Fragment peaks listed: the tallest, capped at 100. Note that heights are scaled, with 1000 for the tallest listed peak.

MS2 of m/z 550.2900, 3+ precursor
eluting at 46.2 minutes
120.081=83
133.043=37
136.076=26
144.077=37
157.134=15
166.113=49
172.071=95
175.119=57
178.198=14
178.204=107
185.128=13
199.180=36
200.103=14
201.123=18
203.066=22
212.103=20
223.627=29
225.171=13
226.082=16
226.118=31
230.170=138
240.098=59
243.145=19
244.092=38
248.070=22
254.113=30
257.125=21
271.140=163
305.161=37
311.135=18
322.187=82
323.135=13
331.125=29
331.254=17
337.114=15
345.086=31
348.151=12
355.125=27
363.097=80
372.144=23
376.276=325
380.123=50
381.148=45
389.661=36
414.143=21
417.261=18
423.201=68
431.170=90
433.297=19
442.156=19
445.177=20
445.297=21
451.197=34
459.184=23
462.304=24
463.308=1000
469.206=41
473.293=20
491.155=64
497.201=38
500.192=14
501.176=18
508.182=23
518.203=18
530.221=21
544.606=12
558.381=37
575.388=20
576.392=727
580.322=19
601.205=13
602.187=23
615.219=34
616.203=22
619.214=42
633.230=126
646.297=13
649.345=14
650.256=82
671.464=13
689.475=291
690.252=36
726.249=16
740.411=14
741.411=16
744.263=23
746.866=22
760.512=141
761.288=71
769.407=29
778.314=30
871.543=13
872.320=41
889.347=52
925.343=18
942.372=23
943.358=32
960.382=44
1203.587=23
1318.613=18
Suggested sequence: NGVC(cam)SDQQALLSK(tmt)
Assignment confidence: high
Chemical formula: C65[13C]4H118N19[15N]O24S
Calculated mass: 1647.8453 Da
Precursor error: +1.7 ppm
Matched intensity: 71%
Cleavages seen: 11 of 12
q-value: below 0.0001
Protein match: Ethanolamine-phosphate phospho-lyase (Etnppl, Q8BWU8)
Position in protein: 483-495
Species: Mus musculus
Precursor neutral mass: 1647.848 Da
Fragment assignments: [(376.28, "y1"), (463.31, "y2"), (576.39, "y3"), (689.48, "y4"), (760.51, "y5"), (172.07, "b2"), (271.14, "b3"), (431.17, "b4"), (518.20, "b5"), (633.23, "b6"), (761.29, "b7"), (889.35, "b8"), (960.38, "b9"), (445.30, "y2-H2O"), (558.38, "y3-H2O"), (671.46, "y4-H2O"), (871.54, "y6-NH3"), (254.11, "b3-NH3"), (414.14, "b4-NH3"), (500.19, "b5-H2O"), (501.18, "b5-NH3"), (615.22, "b6-H2O"), (616.20, "b6-NH3"), (744.26, "b7-NH3"), (872.32, "b8-NH3"), (942.37, "b9-H2O"), (943.36, "b9-NH3"), (144.08, "a2"), (243.15, "a3"), (157.13, "int(AL-CO)"), (185.13, "int(AL)"), (200.10, "int(QA)"), (201.12, "int(LS)"), (203.07, "int(SD)"), (244.09, "int(DQ)"), (248.07, "int(C(cam)S)"), (257.13, "int(QQ)"), (331.13, "int(SDQ)"), (345.09, "int(C(cam)SD-H2O)"), (363.10, "int(C(cam)SD)"), (459.18, "int(SDQQ)"), (491.16, "int(C(cam)SDQ)"), (133.04, "Imm-C(cam)"), (230.17, "whole tag")]

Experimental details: The sample is from Mus musculus. Conditions of this sample: run type: fraction series; material: liver; genotype: Hlcs floxed; time: 24 h fasted; tmt mix: eGFP-injected control and iCre-injected Hlcs liver knockout; fraction: 20. The proteins underwent trypsin digestion. Acquisition: HCD on Orbitrap Fusion Lumos.